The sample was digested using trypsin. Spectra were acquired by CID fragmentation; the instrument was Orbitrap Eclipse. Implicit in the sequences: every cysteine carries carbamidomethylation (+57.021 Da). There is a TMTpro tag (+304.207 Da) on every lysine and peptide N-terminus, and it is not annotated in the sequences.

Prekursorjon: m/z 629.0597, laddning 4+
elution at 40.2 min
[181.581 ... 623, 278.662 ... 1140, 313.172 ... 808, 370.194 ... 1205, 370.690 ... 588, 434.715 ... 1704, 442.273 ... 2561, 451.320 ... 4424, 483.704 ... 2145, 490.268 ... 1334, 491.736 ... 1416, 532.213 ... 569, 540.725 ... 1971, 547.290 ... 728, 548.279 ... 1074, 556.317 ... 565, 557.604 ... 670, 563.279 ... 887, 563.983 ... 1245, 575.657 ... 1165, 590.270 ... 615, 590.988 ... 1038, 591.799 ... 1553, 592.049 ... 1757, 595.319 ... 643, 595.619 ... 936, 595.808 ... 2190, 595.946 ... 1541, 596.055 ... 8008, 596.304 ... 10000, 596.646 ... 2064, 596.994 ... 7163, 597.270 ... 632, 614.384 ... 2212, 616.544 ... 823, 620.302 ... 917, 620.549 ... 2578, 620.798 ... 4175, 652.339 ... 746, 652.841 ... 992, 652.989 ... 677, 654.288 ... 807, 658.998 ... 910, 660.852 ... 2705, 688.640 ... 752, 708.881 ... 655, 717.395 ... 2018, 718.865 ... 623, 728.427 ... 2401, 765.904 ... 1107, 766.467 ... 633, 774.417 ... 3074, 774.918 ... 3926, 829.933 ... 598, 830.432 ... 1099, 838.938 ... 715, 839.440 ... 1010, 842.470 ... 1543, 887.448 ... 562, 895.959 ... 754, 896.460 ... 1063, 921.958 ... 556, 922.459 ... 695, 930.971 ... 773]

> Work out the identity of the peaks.
y1 +K 451.320
y2 +Y 614.384
y3 +N 728.427
y4 +N 842.470
y5^2+ +H 490.268
y6^2+ +N 547.290
y8^2+ +NI 660.852
y9^2+ +L 717.395
y10^2+ +N 774.417
y11^2+ +E 838.938
y12^2+ +N 895.959
b1 +H 442.273
b2 +N 556.317
b2^2+ 278.662
b5^2+ +S[Phospho]NE 483.704
b6^2+ +N 540.725
b7^2+ +L 597.270
b8^2+ +N 654.288
y7-17^2+ 595.319
y8-17^2+ 652.339
y9-17^2+ 708.881
y10-17^2+ 765.904
y11-18^2+ 829.933
y11-17^2+ 830.432
y12-17^2+ 887.448
b3-98^2+ 313.172
b4-98^2+ 370.194
b5-98^2+ 434.715
b6-98^2+ 491.736
b6-17^2+ 532.213
b7-98^2+ 548.279
b10-98^2+ 718.865
y8-17^2+ isotope 652.841
y10^2+ isotope 774.918
y11^2+ isotope 839.440
y12^2+ isotope 896.460

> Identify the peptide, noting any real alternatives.
1) HNS[Phospho]NENLNINHNNYK - 0.99

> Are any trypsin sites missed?
Missed sites: 0.

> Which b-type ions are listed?
b1, b2, b5, b6, b7 and b8.

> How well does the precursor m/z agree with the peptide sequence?
Compared with the calculated m/z (629.0599), the error amounts to -0.3 ppm.

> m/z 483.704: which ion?
m/z 483.704 is identified as b5^2+, representing the first 5 residues (HNSNE), charge 2+.